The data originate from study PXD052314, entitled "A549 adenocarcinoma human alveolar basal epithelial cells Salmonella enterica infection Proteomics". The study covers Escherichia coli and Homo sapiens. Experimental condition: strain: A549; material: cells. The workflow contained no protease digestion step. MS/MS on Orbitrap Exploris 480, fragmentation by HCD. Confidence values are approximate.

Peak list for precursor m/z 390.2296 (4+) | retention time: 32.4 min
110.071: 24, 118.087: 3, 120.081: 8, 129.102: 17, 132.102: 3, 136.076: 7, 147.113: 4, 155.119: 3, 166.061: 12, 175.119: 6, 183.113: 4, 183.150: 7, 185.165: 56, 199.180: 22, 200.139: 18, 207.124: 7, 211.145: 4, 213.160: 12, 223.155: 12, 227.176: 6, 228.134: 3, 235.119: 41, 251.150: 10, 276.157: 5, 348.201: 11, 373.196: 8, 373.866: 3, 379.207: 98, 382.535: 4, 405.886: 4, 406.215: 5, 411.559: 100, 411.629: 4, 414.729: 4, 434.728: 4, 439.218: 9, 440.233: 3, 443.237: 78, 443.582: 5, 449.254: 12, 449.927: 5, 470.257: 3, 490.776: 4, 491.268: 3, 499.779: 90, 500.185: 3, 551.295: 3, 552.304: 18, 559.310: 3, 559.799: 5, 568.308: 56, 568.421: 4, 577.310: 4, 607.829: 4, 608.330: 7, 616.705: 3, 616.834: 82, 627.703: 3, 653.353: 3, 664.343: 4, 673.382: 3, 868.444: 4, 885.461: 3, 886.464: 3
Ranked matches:
* VILPHIGSATHRTR (very high, 98%)
Mods: none
Elemental formula: C68H116N24O18
Calculated monoisotopic mass: 1556.8899 Da
Error: -0.4 ppm
Explained intensity: 82%
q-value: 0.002
Measured neutral mass: 1556.889 Da
Fragment matches: 110.071: immonium H, 175.119: y1, 183.150: LP-28 internal, 185.165: a2, 199.180: IL-28 internal, 207.124: PH-28 internal, 211.145: LP internal, 213.160: b2, 223.155: HI-28 internal, 227.176: IL internal, 235.119: PH internal, 251.150: HI internal, 348.201: LPH internal, 379.207: y10(3+), 406.215: y7-17(2+), 411.559: y11(3+), 414.729: y7(2+), 443.237: y8(2+), 449.254: y12(3+), 490.776: y9-18(2+), 491.268: y9-17(2+), 499.779: y9(2+), 552.304: y4-17, 559.799: y10-17(2+), 568.308: y10(2+), 607.829: y11-18(2+), 616.834: y11(2+), 653.353: y5-17, 673.382: y12(2+), 868.444: y8-17, 885.461: y8, 886.464: y8 isotope